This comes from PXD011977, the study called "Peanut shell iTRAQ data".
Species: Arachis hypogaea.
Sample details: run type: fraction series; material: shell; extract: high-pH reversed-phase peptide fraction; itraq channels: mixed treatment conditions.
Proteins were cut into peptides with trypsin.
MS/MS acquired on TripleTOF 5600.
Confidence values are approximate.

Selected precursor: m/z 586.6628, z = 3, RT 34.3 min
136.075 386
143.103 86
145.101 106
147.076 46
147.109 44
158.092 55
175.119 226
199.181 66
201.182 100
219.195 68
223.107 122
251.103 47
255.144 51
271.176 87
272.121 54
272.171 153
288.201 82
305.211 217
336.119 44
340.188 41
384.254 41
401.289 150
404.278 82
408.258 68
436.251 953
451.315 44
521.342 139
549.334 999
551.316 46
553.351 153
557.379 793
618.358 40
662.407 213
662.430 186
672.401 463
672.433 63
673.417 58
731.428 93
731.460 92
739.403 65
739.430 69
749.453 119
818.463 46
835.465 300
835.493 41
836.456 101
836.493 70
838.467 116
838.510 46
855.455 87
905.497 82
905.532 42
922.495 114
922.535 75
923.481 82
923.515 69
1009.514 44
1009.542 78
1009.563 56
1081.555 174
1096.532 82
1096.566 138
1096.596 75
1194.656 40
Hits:
- [+304.2054]-MLLSSSYDGVIIR [99%]
Elemental formula: C71[13C]7H132N19[15N]O23S; Backbone bonds with an ion: 11 of 12; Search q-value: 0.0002; Order not fixed by the main ion series: G9-V10
Peak assignments: 136.075 imm. Y, 158.092 y1-NH3, 175.119 y1, 223.107 SY-CO internal, 251.103 SY internal, 271.176 y2-NH3, 272.121 DGV internal, 288.201 y2, 305.211 tag ion, 336.119 YDG internal, 384.254 y3-NH3, 401.289 y3, 408.258 a1, 436.251 b1, 521.342 a2, 549.334 b2, 557.379 y5, 662.430 b3, 672.401 y6, 749.453 b4, 818.463 b5-H2O, 835.465 y7, 836.493 b5, 905.497 b6-H2O, 922.495 y8, 923.515 b6, 1009.542 y9, 1096.566 y10